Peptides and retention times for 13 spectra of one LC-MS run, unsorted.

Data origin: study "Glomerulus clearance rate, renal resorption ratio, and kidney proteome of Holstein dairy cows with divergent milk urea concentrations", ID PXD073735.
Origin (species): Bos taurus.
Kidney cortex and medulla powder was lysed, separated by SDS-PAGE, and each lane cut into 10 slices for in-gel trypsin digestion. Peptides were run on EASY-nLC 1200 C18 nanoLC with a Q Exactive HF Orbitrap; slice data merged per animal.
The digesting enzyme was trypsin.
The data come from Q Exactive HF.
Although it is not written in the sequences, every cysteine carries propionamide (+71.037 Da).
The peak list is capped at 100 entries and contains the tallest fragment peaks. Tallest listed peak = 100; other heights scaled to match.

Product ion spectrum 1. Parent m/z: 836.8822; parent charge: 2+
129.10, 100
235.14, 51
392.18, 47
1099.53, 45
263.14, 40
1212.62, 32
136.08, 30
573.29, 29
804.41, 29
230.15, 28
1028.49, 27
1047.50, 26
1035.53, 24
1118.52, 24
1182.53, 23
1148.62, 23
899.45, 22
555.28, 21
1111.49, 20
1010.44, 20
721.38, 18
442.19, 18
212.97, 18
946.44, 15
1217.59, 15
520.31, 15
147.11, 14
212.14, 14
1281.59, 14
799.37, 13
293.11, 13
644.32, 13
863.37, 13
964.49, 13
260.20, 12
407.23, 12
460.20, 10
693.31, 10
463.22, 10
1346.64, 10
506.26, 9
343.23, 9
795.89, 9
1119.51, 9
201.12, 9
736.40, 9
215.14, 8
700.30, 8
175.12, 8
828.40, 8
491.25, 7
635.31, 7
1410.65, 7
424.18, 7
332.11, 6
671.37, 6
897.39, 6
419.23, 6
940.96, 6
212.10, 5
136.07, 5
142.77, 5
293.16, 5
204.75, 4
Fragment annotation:
175.12	y1
700.30	y5
863.37	y6
1010.44	y7
1111.49	y8
1182.53	y9
1281.59	y10
1410.65	y11
263.14	b2
392.18	b3
491.25	b4
799.37	y6-CH4SO
946.44	y7-CH4SO
1118.52	y9-CH4SO
1217.59	y10-CH4SO
1346.64	y11-CH4SO
235.14	a2
419.23	int(VATF)
463.22	int(YEVA)
136.08	imm. Y
Best candidate: VYEVATFYTM[Oxidation]YNR, fairly high, 90%
Retention time: 56.2 min

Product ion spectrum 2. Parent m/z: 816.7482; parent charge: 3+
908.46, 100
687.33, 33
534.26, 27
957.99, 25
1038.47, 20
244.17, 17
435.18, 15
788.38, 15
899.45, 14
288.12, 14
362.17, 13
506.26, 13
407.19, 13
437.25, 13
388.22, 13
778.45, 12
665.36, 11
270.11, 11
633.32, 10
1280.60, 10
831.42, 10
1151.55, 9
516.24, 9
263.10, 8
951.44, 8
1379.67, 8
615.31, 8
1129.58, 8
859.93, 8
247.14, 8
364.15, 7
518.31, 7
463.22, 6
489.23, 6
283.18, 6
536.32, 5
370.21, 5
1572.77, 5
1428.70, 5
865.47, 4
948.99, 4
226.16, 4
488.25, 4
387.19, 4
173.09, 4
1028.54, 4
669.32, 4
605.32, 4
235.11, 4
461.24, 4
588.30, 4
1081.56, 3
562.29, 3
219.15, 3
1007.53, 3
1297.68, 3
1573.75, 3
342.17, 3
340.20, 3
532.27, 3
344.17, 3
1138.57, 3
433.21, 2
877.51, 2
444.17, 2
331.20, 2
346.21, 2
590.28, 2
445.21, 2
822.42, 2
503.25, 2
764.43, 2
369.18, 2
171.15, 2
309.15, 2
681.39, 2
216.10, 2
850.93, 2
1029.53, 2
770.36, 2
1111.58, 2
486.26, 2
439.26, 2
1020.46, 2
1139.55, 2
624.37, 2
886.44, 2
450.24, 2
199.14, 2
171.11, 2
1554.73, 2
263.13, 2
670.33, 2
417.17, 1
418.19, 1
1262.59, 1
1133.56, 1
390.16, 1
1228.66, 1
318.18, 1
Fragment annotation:
244.17	y2
331.20	y3
388.22	y4
503.25	y5
590.28	y6
687.33	y7
344.17	y7++
788.38	y8
951.44	y9
1038.47	y10
1151.55	y11
1280.60	y12
1379.67	y13
831.42	y16++
859.93	y17++
908.46	y18++
957.99	y19++
1007.53	y20++
1138.57	y22++
173.09	b2
288.12	b3
435.18	b4
534.26	b5
633.32	b6
1297.68	b13
226.16	y2-H2O
370.21	y4-H2O
669.32	y7-H2O
770.36	y8-H2O
1020.46	y10-H2O
1262.59	y12-H2O
850.93	y17-H2O++
899.45	y18-H2O++
948.99	y19-H2O++
270.11	b3-H2O
417.17	b4-H2O
516.24	b5-H2O
615.31	b6-H2O
822.42	b16-NH3++
407.19	a4
506.26	a5
171.15	int(VV-CO)
199.14	int(VV)
219.15	int(FV-CO)
235.11	int(DF-CO)
247.14	int(FV)
263.10	int(DF)
283.18	int(PGK)
309.15	int(PGPG)
340.20	int(GPGK)
346.21	int(FVV)
362.17	int(DFV)
364.15	int(TDF)
437.25	int(PGPGK)
444.17	int(PSDGS)
461.24	int(DFVV)
463.22	int(TDFV)
624.37	int(PGKVEI)
Best candidate: ATDFVVPGPGKVEISYTPSDGSPK, high, 99%
Retention time: 57.4 min

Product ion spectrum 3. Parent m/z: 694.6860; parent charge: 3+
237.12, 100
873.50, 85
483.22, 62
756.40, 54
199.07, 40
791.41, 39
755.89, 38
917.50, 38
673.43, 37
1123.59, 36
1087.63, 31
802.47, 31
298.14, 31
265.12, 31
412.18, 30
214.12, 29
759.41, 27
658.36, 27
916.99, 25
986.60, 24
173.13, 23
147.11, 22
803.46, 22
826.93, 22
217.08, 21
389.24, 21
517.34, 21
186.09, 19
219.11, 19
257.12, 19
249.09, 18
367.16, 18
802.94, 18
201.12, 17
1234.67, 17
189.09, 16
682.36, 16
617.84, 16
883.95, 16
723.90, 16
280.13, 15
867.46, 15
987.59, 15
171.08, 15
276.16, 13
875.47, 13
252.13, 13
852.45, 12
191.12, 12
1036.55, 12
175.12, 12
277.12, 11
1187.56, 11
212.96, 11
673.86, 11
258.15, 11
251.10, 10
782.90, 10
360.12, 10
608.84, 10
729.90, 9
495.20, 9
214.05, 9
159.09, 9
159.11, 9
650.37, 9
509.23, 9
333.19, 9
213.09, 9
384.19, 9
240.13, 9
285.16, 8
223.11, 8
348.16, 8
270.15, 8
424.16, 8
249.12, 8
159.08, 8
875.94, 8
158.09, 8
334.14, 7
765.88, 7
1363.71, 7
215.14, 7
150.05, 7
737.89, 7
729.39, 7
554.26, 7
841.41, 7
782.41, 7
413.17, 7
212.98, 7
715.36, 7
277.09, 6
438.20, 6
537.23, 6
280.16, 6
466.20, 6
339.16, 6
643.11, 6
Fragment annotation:
147.11	y1
276.16	y2
389.24	y3
517.34	y4
673.43	y6
802.47	y7
873.50	y8
986.60	y9
1087.63	y10
1234.67	y11
617.84	y11++
1363.71	y12
682.36	y12++
755.89	y13++
791.41	y14++
826.93	y15++
883.95	y16++
217.08	b2
258.15	y2-H2O
608.84	y11-H2O++
673.86	y12-NH3++
723.90	y13-CH4SO++
782.41	y14-H2O++
782.90	y14-NH3++
199.07	b2-H2O
298.14	b3-H2O
412.18	b4-H2O
413.17	b4-NH3
483.22	b5-H2O
554.26	b6-H2O
189.09	a2
158.09	int(NA-CO)
186.09	int(NA)
191.12	int(AF-CO)
214.12	int(VN)
215.14	int(TL)
219.11	int(AF)
249.09	int(M[Oxidation]T)
249.12	int(FE-CO)
257.12	int(NAA)
277.09	int(EM[Oxidation])
277.12	int(FE)
285.16	int(VNA)
348.16	int(AFE)
424.16	int(FEM[Oxidation])
756.40	y13++ 13C
Best candidate: ESVNAAFEM[Oxidation]TLAEGVKLEK, high, 99%
Retention time: 65.3 min

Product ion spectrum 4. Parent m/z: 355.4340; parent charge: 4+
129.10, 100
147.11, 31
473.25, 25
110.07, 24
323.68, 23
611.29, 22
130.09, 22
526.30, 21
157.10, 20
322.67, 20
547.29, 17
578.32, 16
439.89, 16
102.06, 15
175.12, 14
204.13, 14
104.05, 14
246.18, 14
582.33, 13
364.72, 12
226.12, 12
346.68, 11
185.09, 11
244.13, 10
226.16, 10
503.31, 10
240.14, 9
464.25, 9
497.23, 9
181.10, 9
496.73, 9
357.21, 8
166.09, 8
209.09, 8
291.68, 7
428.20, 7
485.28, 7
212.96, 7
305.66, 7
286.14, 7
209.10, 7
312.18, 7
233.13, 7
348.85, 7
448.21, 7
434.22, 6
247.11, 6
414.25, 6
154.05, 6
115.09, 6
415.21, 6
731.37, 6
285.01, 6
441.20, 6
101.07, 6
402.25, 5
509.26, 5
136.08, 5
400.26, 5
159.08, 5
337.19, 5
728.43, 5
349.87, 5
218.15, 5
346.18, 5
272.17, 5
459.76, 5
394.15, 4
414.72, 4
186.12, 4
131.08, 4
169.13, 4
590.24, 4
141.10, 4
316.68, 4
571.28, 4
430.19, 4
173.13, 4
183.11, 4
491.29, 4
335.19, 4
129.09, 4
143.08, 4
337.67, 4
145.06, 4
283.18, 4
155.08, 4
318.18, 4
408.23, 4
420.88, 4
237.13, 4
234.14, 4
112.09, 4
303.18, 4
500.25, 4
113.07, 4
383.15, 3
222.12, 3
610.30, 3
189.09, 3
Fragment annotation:
147.11	y1
246.18	y2
728.43	y6
364.72	y6++
408.23	y7++
509.26	y9++
420.88	y11+++
439.89	y12+++
159.08	b2
129.10	y1-H2O
130.09	y1-NH3
357.21	y3-H2O
500.25	y9-H2O++
131.08	a2
101.07	imm. Q
102.06	imm. E
Best candidate: TGDKDSSPQKEVK, high, 99%
Retention time: 8.0 min

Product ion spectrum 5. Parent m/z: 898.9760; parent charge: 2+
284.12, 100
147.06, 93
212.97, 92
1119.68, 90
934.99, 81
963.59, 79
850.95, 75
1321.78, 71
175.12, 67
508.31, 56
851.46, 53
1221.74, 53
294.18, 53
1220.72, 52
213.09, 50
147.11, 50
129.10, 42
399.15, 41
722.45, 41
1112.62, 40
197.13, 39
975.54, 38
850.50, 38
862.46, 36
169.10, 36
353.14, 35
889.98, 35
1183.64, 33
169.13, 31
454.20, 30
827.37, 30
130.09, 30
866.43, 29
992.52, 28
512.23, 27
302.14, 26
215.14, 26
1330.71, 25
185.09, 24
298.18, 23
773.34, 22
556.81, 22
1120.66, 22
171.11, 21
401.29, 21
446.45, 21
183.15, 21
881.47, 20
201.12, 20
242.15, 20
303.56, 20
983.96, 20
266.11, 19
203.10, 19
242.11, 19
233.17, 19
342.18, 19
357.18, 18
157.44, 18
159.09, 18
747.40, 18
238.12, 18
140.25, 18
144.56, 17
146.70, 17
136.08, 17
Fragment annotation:
147.11	y1
294.18	y2
508.31	y4
722.45	y6
850.50	y7
963.59	y8
1119.68	y10
1220.72	y11
1321.78	y12
302.14	b3
129.10	y1-H2O
130.09	y1-NH3
213.09	b2-H2O
284.12	b3-H2O
203.10	a2
889.98	precursor-H2O++
Best candidate: ETACTTGVLQTITLFK, high, 99%
Retention time: 74.4 min

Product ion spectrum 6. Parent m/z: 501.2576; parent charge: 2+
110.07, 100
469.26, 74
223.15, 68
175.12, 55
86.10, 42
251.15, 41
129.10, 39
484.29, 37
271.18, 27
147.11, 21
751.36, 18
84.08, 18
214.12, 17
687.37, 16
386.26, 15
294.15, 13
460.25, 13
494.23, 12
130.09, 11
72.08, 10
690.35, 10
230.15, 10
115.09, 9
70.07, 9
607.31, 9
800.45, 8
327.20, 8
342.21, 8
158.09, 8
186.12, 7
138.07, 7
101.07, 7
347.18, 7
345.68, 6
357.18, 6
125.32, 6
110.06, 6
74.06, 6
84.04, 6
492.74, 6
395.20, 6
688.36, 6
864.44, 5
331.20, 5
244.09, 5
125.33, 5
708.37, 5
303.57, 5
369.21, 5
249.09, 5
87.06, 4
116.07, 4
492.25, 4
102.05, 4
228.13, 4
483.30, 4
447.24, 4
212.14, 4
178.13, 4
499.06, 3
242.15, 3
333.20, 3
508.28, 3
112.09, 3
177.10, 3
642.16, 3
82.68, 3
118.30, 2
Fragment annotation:
147.11	y1
294.15	y2
395.20	y3
508.28	y4
751.36	y6
864.44	y7
251.15	b2
494.23	b4
607.31	b5
708.37	b6
129.10	y1-H2O
130.09	y1-NH3
230.15	y2-CH4SO
331.20	y3-CH4SO
687.37	y6-CH4SO
800.45	y7-CH4SO
347.18	b3-H2O
690.35	b6-H2O
345.68	b6-H2O++
223.15	a2
469.26	precursor-CH4SO++
492.25	precursor-H2O++
492.74	precursor-NH3++
228.13	int(IN)
244.09	int(NE)
249.09	int(TM[Oxidation])
357.18	int(INE)
74.06	imm. T
84.04	imm. E-H2O
84.08	imm. K-NH3
86.10	imm. L/I
87.06	imm. N
102.05	imm. E
110.07	imm. H
Best candidate: HINELTM[Oxidation]K, high, 99%
Retention time: 12.9 min

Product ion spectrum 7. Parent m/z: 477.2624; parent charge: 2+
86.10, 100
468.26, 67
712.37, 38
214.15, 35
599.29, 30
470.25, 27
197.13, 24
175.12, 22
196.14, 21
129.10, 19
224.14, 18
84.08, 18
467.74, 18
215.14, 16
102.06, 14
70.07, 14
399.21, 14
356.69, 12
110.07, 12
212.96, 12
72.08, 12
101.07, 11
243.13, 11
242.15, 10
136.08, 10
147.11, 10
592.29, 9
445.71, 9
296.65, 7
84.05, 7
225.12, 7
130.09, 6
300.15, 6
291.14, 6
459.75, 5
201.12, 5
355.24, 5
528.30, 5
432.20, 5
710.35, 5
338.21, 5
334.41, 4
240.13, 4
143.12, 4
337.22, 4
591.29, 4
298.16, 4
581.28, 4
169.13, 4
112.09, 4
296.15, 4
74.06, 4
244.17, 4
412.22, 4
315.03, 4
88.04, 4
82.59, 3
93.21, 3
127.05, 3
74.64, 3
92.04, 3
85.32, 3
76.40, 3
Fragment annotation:
175.12	y1
399.21	y3
470.25	y4
599.29	y5
300.15	y5++
712.37	y6
356.69	y6++
242.15	b2
355.24	b3
581.28	y5-H2O
291.14	y5-H2O++
224.14	b2-H2O
225.12	b2-NH3
337.22	b3-H2O
338.21	b3-NH3
101.07	a1
214.15	a2
468.26	precursor-H2O++
215.14	int(LE-CO)
243.13	int(LE)
84.05	imm. E-H2O
86.10	imm. L/I
102.06	imm. E
110.07	imm. H
112.09	imm. R-NH3
Best candidate: QLLEASHR, high, 99%
Retention time: 14.6 min

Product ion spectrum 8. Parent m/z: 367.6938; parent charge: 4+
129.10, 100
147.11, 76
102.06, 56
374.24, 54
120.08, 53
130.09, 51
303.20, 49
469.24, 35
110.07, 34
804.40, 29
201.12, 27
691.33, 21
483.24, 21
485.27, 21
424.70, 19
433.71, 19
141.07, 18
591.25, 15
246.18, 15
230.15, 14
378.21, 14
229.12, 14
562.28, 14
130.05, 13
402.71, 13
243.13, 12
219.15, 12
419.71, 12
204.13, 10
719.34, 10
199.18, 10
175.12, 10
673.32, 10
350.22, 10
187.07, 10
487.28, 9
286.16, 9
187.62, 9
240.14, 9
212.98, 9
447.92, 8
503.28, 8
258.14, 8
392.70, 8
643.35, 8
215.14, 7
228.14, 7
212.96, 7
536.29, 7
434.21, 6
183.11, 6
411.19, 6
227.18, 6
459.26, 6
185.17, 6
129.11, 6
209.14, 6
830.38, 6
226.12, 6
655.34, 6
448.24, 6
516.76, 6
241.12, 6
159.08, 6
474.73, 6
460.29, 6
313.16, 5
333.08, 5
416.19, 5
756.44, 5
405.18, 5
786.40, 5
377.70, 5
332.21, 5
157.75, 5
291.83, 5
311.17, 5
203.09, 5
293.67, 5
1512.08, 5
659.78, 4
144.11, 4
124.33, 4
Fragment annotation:
147.11	y1
246.18	y2
303.20	y3
374.24	y4
187.62	y4++
503.28	y5
258.14	b2
405.18	b3
203.09	b3++
591.25	b5
719.34	b6
433.71	b7++
483.24	b8++
129.10	y1-H2O
130.09	y1-NH3
485.27	y5-H2O
240.14	b2-H2O
241.12	b2-NH3
655.34	b6-CH4SO
424.70	b7-H2O++
474.73	b8-NH3++
230.15	a2
228.14	int(AGV)
102.06	imm. E
120.08	imm. F
Best candidate: KEM[Oxidation]ADKFVEAGVK, high, 99%
Probable second peptide in the scan: HVLHVQLNRPEK [z=4] - b3 350.22, b4 487.28, y5 643.35, y6 756.44
Retention time: 20.9 min

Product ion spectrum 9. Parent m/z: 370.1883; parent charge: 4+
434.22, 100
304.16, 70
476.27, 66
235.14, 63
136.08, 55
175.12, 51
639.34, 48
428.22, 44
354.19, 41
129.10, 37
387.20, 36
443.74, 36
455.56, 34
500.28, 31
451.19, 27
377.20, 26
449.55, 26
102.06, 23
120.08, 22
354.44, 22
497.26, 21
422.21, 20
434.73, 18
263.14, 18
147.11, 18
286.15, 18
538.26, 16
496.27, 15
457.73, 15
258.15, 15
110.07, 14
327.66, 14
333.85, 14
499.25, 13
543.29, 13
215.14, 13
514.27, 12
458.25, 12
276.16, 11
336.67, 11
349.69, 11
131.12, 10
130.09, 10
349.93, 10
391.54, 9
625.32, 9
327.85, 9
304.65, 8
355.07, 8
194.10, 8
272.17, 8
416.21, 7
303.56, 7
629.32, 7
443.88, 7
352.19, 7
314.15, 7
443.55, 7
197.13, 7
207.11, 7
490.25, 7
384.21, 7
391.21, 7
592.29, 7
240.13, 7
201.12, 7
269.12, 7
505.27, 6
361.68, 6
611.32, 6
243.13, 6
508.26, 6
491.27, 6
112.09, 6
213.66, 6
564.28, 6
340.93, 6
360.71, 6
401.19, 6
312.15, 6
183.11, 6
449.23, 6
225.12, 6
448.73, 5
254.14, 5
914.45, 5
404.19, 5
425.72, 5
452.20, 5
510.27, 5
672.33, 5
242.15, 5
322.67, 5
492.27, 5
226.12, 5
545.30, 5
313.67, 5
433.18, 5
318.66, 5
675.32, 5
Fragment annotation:
175.12	y1
304.16	y2
451.19	y3
564.28	y4
455.56	y10+++
243.13	b2
914.45	b7
457.73	b7++
514.27	b8++
286.15	y2-H2O
387.20	y3-CH4SO
433.18	y3-H2O
500.28	y4-CH4SO
629.32	y5-CH4SO
675.32	y5-H2O
225.12	b2-H2O
510.27	b4-H2O
384.21	b6-H2O++
448.73	b7-H2O++
505.27	b8-H2O++
215.14	a2
354.19	precursor-CH4SO++++
543.29	int(EREK)
102.06	imm. E
112.09	imm. R-NH3
354.44	precursor-CH4SO++++ 13C
449.23	b7-H2O++ 13C
Best candidate: IEREKEELM[Oxidation]ER, high, 99%
Retention time: 12.2 min

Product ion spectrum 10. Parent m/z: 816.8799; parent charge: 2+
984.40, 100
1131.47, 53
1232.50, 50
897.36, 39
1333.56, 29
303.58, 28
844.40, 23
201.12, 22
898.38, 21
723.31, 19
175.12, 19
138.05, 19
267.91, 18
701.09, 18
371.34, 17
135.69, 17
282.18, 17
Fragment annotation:
175.12	y1
723.31	y6
897.36	y8
984.40	y9
1131.47	y10
1333.56	y12
201.12	b2
282.18	b3-H2O
Best candidate: LSVTTFSSSGSCETR, high, 99%
Retention time: 39.5 min

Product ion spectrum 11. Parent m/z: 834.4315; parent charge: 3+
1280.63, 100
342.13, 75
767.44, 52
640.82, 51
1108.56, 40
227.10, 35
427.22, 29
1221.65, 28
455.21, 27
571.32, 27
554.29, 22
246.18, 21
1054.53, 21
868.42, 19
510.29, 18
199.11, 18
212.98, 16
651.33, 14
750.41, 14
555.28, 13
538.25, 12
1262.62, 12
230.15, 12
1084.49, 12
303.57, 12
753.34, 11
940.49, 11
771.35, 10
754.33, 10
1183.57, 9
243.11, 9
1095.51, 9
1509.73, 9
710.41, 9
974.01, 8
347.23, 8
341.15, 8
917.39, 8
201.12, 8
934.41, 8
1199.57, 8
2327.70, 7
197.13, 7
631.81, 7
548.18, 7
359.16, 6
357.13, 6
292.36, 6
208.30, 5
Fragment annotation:
246.18	y2
347.23	y3
510.29	y4
710.41	y6
940.49	y8
1054.53	y9
1183.57	y10
1280.63	y11
640.82	y11++
571.32	b5
767.44	b7
1108.56	b10
1221.65	b11
1262.62	y11-H2O
631.81	y11-H2O++
199.11	b2-NH3
554.29	b5-NH3
651.33	b6-NH3
750.41	b7-NH3
197.13	int(PV)
201.12	int(TV)
227.10	int(PE)
230.15	int(TK)
243.11	int(NQ)
341.15	int(PEN)
342.13	int(PED)
455.21	int(PEDI)
Best candidate: SKNQLPVPEDIPENTETVYTKV, high, 99%
Retention time: 54.3 min

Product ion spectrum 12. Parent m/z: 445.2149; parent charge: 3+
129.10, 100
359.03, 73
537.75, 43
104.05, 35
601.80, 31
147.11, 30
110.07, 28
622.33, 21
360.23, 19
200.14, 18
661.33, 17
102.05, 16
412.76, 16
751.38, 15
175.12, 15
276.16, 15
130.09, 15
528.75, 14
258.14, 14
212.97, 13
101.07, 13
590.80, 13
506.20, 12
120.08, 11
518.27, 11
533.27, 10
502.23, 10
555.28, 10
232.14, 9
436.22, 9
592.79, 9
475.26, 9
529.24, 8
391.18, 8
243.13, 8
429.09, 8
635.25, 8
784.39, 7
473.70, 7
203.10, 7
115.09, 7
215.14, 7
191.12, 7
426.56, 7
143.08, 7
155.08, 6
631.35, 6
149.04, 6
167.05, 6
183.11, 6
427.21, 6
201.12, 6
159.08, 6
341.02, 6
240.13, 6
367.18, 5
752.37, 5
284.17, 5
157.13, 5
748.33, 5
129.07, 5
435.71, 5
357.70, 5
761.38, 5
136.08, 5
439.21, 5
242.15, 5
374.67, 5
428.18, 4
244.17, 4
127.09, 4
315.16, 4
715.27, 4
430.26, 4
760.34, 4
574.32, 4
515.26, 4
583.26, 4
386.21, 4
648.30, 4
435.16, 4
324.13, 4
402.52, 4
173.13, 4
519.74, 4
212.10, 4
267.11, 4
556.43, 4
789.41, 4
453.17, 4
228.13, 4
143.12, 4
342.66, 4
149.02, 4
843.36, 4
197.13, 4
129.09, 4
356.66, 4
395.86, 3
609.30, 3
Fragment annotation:
147.11	y1
360.23	y3
475.26	y4
622.33	y5
751.38	y6
502.23	y8++
537.75	y9++
601.80	y10++
583.26	b5
356.66	b6++
129.10	y1-H2O
130.09	y1-NH3
367.18	y6-H2O++
435.71	y7-H2O++
528.75	y9-H2O++
529.24	y9-NH3++
592.79	y10-H2O++
439.21	precursor-H2O+++
315.16	int(KAD)
324.13	int(ADH)
102.05	imm. E
104.05	imm. M
110.07	imm. H
120.08	imm. F
Best candidate: MKADHEFDGRK, high, 99%
Retention time: 9.2 min

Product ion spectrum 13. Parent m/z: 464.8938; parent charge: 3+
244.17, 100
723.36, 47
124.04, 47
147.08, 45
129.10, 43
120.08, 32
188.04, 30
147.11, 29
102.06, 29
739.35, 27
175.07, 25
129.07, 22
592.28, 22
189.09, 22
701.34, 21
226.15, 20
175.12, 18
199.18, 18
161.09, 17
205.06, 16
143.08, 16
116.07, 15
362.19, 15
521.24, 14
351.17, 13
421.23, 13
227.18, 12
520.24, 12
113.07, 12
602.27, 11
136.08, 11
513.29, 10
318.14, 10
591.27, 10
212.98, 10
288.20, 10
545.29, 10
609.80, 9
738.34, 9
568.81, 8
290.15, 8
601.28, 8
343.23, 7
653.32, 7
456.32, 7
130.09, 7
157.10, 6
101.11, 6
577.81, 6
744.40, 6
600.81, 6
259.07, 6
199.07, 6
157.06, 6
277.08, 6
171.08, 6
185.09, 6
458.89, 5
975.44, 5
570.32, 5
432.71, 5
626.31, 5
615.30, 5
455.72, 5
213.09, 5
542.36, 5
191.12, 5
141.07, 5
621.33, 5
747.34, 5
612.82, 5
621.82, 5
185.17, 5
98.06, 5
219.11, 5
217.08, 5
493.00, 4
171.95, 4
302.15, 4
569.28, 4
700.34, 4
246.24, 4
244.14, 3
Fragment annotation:
147.11	y1
244.17	y2
343.23	y3
456.32	y4
545.29	y9++
609.80	y10++
653.32	y11++
175.07	b2
129.10	y1-H2O
130.09	y1-NH3
226.15	y2-H2O
513.29	y9-CH4SO++
577.81	y10-CH4SO++
157.06	b2-H2O
147.08	a2
458.89	precursor-H2O+++
101.11	imm. K
102.06	imm. E
Best candidate: SSEM[Oxidation]ENDKIVPK, high, 99%
Retention time: 16.2 min